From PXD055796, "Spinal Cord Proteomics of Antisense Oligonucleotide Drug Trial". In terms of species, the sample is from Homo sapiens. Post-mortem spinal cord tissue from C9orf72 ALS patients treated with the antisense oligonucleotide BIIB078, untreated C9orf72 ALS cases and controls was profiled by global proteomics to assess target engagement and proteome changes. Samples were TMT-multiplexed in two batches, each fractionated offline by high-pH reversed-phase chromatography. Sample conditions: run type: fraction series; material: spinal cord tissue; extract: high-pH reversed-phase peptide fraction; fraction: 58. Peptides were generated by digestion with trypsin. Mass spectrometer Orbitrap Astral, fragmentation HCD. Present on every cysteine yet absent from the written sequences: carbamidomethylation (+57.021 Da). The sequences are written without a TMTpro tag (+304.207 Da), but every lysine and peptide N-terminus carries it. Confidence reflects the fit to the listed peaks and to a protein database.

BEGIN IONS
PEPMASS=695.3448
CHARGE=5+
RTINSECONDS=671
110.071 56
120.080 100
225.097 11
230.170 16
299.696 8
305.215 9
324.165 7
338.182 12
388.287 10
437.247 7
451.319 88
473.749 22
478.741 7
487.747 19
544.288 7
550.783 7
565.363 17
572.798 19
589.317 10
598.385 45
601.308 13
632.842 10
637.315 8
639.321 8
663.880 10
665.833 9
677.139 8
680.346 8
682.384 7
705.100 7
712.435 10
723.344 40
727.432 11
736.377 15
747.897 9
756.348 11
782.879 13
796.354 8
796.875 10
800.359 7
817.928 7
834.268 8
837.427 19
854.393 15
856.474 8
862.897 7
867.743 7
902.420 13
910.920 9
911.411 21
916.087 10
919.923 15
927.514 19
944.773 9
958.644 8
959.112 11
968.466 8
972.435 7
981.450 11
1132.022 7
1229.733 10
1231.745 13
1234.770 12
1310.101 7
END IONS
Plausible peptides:
1. STAGDTHLGGEDFDNR(+0.98)MVSHLAEEFK - 0.85
2. other - 0.15
Modifications: citrullination on R16 | Elemental formula: C137[13C]14H232N36[15N]4O51S | Calculated mass: 3471.6862 Da | Error: +0.4 ppm | Intensity explained: 69% | Bonds covered: 19 of 25 | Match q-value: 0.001 | Protein: Heat shock-related 70 kDa protein 2 (HSPA2, P54652) | Protein positions: 224-249 | Organism: Homo sapiens | Neutral mass: 3471.688 Da | Residues whose order the peaks leave open: S1-D5, S19-L21
Matched peaks: [(110.071, "immonium H"), (120.080, "immonium F"), (225.097, "SH internal"), (299.696, "y2^2+"), (305.215, "cleaved tag"), (324.165, "VSH internal"), (338.182, "SHL internal"), (437.247, "VSHL internal"), (451.319, "y1"), (478.741, "b7-18^2+"), (487.747, "b7^2+"), (544.288, "b8^2+"), (572.798, "b9^2+"), (589.317, "y12^3+"), (598.385, "y2"), (601.308, "b10^2+"), (632.842, "y8^2+"), (665.833, "b11^2+"), (682.384, "y9^2+"), (723.344, "b12^2+"), (727.432, "y3"), (736.377, "b5"), (747.897, "y10^2+"), (796.875, "b13^2+"), (817.928, "y11-17^2+"), (837.427, "b6"), (854.393, "b14^2+"), (856.474, "y4"), (902.420, "b15-18^2+"), (911.411, "b15^2+"), (916.087, "b23^3+"), (927.514, "y5"), (959.112, "b24^3+"), (981.450, "b16-17^2+")]